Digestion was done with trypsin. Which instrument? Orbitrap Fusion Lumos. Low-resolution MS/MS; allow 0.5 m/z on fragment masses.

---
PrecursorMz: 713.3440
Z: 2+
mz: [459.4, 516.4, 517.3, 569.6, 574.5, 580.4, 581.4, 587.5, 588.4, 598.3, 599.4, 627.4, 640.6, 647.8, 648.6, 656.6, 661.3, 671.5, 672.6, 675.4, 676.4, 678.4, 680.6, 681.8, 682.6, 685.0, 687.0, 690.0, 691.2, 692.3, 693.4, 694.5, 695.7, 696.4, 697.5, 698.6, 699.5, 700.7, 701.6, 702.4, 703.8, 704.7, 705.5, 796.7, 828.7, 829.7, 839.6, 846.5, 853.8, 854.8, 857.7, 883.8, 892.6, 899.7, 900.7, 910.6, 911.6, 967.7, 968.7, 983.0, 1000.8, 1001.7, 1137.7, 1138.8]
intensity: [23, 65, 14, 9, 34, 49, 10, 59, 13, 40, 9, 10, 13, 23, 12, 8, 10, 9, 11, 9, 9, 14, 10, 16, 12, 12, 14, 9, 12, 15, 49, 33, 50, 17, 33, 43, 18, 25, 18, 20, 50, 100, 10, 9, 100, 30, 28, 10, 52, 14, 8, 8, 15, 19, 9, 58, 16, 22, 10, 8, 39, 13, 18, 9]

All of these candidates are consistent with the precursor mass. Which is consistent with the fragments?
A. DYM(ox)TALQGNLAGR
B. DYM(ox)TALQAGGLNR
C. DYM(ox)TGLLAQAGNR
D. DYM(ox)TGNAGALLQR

B - DYM(ox)TALQAGGLNR. Looking at matched b and y ions, we get 7 for A, 12 for B, 5 for C and 4 for D.

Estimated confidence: confident
Annotation: {"459.4": "y4", "516.4": "y5", "587.5": "y6", "828.7": "y8", "899.7": "y9", "1000.8": "y10", "574.5": "y11++", "598.3": "b5", "839.6": "b7", "910.6": "b8", "967.7": "b9", "1137.7": "b11", "580.4": "b5-H2O", "892.6": "b8-H2O", "704.7": "prec-H2O++", "517.3": "y5 M+1", "581.4": "b5-H2O M+1", "588.4": "y6 M+1", "599.4": "b5 M+1", "829.7": "y8 M+1", "900.7": "y9 M+1", "911.6": "b8 M+1", "968.7": "b9 M+1", "1001.7": "y10 M+1", "1138.8": "b11 M+1"}